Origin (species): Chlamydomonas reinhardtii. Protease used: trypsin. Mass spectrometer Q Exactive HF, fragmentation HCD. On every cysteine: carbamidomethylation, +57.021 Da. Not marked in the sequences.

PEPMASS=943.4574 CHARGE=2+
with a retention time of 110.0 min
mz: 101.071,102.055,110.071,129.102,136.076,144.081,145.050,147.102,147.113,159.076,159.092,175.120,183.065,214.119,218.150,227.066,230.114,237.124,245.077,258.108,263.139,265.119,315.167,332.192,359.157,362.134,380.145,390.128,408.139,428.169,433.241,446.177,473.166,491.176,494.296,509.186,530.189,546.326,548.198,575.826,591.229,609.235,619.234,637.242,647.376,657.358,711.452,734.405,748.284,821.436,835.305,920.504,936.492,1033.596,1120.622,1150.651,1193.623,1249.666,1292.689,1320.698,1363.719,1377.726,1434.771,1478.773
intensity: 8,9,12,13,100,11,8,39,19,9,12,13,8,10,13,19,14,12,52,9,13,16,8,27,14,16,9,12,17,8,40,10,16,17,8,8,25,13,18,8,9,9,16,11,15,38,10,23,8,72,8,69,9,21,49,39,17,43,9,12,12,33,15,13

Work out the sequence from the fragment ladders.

Precursor m/z 943.4574, charge 2+, neutral mass 1884.900 Da.

y series, C-terminal end first, starting from the mass of water plus a proton (19.018):
y1 147.113: +128.095 = K
y2 218.150: +71.037 = A
y3 332.192: +114.042 = N
y4 433.241: +101.049 = T
y5 546.326: +113.085 = L/I
y6 647.376: +101.050 = T
y7 734.405: +87.029 = S
y8 821.436: +87.031 = S
y9 920.504: +99.068 = V
y10 1033.596: +113.092 = L/I
y11 1120.622: +87.026 = S
y12 1249.666: +129.044 = E
y13 1320.698: +71.032 = A
y14 1377.726: +57.028 = G
y15 1478.773: +101.047 = T
The last y ion falls 407.13 short of MH+, which corresponds to residues not identified by this step

b ladder from the N-terminus, baseline proton = 1.007:
b2 245.077: +244.070 = a mass that would fit D + E, or M(+15.99) + P
b3 408.139: +163.062 = Y
b4 509.186: +101.047 = T
b 637.242: +128.056 = a mass that would fit Q, or A + G

Combined: [gap 244.070]YTGAESLVSSTLTNAK. These steps give only the mass of each gap. Mass does not tell L from I, so L stands for either.

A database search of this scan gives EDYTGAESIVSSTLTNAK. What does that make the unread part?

Gap 244.070 -> ED (244.070)
Total: 1884.895 Da calculated, 1884.900 Da from the precursor.

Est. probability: 99%
Explained peaks: 147.113 is y1, 218.150 is y2, 332.192 is y3, 433.241 is y4, 546.326 is y5, 647.376 is y6, 734.405 is y7, 821.436 is y8, 920.504 is y9, 1033.596 is y10, 1120.622 is y11, 1249.666 is y12, 1320.698 is y13, 1377.726 is y14, 1478.773 is y15, 245.077 is b2, 408.139 is b3, 509.186 is b4, 637.242 is b6, 129.102 is y1-H2O, 315.167 is y3-NH3, 227.066 is b2-H2O, 390.128 is b3-H2O, 491.176 is b4-H2O, 548.198 is b5-H2O, 619.234 is b6-H2O, 748.284 is b7-H2O, 835.305 is b8-H2O, 102.055 is a1, 380.145 is a3, 159.076 is internal-TG, 230.114 is internal-TGA, 237.124 is internal-YT-CO, 258.108 is internal-GAE, 265.119 is internal-YT, 359.157 is internal-TGAE, 136.076 is Y immonium